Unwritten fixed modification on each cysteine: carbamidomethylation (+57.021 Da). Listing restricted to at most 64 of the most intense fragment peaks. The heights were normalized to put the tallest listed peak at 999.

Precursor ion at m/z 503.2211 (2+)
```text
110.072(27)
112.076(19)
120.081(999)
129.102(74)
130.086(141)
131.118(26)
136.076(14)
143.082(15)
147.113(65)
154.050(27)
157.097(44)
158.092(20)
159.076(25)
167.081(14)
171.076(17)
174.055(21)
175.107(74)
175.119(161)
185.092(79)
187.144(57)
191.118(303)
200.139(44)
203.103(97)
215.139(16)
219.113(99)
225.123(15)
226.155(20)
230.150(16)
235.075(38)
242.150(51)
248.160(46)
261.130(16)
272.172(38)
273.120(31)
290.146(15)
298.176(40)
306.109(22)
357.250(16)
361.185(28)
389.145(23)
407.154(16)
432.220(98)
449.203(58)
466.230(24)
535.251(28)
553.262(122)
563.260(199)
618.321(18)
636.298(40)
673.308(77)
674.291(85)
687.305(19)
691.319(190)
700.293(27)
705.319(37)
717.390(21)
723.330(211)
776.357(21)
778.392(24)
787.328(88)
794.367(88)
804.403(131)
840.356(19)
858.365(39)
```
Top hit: FASM[Oxidation]SW[Dioxidation]TK [fairly high]
Mods: oxidation on M4 and dioxidation on W6
Molecular formula: C44H64N10O15S
Theoretical neutral mass: 1004.4273 Da
Intensity explained: 57%
Backbone bonds with an ion: 7 of 7
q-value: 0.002
Observed mass: 1004.428 Da
Assigned peaks:
immonium F	120.081
a2	191.118
y6-CH4SO	723.330
y1-NH3	130.086
y4	553.262
b2	219.113
y7-CH4SO	794.367
y6	787.328
y1-H2O	129.102
y1	147.113
y3-NH3	449.203
y2	248.160
y5-CH4SO	636.298
y7	858.365
SM[Oxidation] internal	235.075
y4-H2O	535.251
y5	700.293
AS internal	159.076
y3	466.230
SW[Dioxidation]T-H2O internal	389.145
SW[Dioxidation] internal	306.109
y7-H2O	840.356
SW[Dioxidation]T internal	407.154
y2-H2O	230.150

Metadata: The study covers Spodoptera frugiperda and Trichoplusia ni. Sample details: strain: Sf21; material: cells; extract: tryptic peptides, high pH reversed-phase prefractionated; method: MaxQuant Andromeda peak list, HCD FTMS. The peptides come from proteins digested with trypsin. Processing: isotope clusters collapsed and converted to charge 1; other peaks left as measured.